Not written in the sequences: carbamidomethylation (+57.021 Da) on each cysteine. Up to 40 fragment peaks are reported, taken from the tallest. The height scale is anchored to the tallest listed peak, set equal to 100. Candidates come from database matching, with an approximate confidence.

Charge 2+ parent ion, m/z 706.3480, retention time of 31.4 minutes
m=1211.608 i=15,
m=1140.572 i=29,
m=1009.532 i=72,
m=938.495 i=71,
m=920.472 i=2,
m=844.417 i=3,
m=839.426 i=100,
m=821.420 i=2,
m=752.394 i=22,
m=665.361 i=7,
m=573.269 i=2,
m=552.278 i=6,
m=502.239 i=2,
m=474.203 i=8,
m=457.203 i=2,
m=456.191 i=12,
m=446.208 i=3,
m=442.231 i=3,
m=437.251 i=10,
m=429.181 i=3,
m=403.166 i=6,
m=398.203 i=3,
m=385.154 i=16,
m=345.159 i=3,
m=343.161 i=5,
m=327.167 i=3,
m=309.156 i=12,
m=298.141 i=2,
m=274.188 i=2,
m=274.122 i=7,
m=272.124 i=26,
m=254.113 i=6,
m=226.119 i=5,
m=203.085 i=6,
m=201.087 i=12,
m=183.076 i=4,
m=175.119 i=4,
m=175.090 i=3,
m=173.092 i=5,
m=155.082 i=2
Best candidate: EAAMAVSSLDYVR
Posterior probability: 0.99
Alternatives: none found
Modified residues: none
Molecular formula: C60H98N16O21S
Calculated mass: 1410.6813 Da
Error: +0.1 ppm
Explained intensity: 91%
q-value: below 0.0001
Taxon: Ferrimicrobium acidiphilum
Stretches of unproven order: E1-A2
Matched peaks:
a2	173.092
internal-AM-CO	175.090
y1	175.119
b2-H2O	183.076
b2	201.087
internal-AM	203.085
b3-H2O	254.113
b3	272.124
internal-AAM	274.122
y2	274.188
internal-AAMA	345.159
b4-H2O	385.154
b4	403.166
y3	437.251
a5	446.208
b5-H2O	456.191
b5	474.203
y4	552.278
b6	573.269
y5	665.361
y6	752.394
y7-H2O	821.420
y7	839.426
y8	938.495
y9	1009.532
y10	1140.572
y11	1211.608

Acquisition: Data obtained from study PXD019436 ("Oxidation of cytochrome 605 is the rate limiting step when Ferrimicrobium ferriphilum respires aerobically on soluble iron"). Source organism: Ferrimicrobium acidiphilum DSM 19497. The sample: strain: DSM 19497; material: cells. Protease used: trypsin. The instrument was Orbitrap Fusion, and the fragmentation method was HCD.